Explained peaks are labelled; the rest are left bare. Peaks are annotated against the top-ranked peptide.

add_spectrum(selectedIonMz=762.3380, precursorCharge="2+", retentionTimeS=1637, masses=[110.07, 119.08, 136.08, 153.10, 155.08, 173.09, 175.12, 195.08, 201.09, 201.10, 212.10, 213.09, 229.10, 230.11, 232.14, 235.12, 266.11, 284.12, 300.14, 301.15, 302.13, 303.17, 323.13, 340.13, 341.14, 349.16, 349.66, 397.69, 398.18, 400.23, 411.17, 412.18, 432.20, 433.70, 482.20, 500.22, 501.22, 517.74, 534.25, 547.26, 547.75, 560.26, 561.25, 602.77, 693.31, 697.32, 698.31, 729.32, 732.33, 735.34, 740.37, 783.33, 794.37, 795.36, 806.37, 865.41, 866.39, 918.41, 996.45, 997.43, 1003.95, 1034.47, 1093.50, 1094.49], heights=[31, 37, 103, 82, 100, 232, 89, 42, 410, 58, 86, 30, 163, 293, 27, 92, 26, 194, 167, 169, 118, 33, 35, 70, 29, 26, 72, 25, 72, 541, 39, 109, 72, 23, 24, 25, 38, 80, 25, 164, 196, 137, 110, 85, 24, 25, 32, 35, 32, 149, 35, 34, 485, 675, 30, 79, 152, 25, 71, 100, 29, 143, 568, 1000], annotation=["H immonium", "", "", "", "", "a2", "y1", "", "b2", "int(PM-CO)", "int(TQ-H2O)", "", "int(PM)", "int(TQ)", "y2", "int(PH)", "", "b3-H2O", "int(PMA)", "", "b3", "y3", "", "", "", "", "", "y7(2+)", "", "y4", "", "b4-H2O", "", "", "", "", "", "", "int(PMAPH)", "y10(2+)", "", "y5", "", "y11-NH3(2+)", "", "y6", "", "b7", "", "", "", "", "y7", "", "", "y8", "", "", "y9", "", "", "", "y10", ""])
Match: AETQPMAPHC[Carbamidomethyl]PAGR picked at isotope +1 [80%]; else AETQ[Deamidated]PMAPHC[Carbamidomethyl]PAGR [10%]
Deamidation and a 13C precursor both add about 1 Da.
Source protein: tRNA (adenine(37)-N6)-methyltransferase (TRMO, Q9BU70)
Residues: 303-316
Organism: Homo sapiens
Observed mass: 1522.661 Da (M+1 peak)

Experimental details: Biological source: Homo sapiens. Protease used: trypsin. Tandem mass spectra were obtained by HCD.